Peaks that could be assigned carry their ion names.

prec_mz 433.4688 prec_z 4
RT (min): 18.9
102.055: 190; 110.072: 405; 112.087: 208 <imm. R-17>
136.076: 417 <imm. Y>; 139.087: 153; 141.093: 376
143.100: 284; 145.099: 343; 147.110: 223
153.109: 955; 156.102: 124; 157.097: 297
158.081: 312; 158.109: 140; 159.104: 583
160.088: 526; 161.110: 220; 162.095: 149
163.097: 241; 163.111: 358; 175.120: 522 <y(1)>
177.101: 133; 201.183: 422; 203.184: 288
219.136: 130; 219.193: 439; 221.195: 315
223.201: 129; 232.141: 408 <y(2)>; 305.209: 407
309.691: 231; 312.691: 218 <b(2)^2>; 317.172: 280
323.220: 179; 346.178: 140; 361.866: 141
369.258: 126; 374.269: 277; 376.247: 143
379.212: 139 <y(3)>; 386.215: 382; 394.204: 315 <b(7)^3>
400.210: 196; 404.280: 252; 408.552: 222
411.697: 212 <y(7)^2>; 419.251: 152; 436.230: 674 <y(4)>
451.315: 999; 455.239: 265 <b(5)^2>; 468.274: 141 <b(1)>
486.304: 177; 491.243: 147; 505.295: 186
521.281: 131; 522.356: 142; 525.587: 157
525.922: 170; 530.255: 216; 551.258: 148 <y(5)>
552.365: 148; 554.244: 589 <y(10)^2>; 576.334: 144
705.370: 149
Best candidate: [iTRAQ8plex]-YRP[Oxidation]GDRDDGFGR
Match probability: 0.70
Alternative assignments: something unlisted (0.30)

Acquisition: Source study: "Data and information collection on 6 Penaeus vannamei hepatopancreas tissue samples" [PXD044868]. The sample originates from Penaeus vannamei. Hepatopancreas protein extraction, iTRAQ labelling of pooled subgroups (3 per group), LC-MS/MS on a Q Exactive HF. Digestion of the proteins employed trypsin. For these measurements the instrument was Q Exactive HF.